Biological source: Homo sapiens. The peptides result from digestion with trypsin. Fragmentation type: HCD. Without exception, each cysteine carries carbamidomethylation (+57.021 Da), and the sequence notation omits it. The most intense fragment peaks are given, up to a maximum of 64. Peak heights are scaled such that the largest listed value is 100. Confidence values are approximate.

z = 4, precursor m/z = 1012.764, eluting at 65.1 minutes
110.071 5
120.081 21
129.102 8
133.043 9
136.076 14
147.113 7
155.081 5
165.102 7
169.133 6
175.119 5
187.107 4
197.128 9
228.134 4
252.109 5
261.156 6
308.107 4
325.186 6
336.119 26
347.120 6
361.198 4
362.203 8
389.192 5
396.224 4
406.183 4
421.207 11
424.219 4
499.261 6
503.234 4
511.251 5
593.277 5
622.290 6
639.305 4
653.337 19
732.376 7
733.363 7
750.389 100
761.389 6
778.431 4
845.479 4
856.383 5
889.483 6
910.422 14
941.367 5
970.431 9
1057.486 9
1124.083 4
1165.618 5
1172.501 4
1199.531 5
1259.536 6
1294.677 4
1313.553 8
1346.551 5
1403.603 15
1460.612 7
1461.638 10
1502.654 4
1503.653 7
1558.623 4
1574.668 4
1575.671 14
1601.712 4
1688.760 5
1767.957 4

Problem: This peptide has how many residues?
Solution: The peptide has 37 residues.

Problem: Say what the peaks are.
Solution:
  147.11 y1
  362.20 y3
  499.26 y4
  653.34 y6
  750.39 y7
  910.42 y8
  1057.49 y9
  1172.50 y10
  1259.54 y11
  1403.60 y13
  1502.65 y14
  1601.71 y15
  1688.76 y16
  639.31 y18 3+
  197.13 b2
  761.39 b8
  889.48 b9
  1165.62 b11
  1767.96 b16
  1124.08 b20 2+
  129.10 y1-H2O
  732.38 y7-H2O
  733.36 y7-NH3
  169.13 a2
  155.08 int. PG
  187.11 int. SV
  228.13 int. QV
  252.11 int. HN
  308.11 int. FC
  325.19 int. PGGL
  347.12 int. GSSD
  389.19 int. PPGH
  396.22 int. PGGLA
  406.18 int. PGHN
  503.23 int. PPGHN
  110.07 imm H
  120.08 imm F
  133.04 imm C(cam)
  136.08 imm Y

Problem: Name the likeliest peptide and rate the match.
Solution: VPGGLAEHKYIQVVYLHNNNISVVGSSDFCPPGHNTK
Match probability: 99%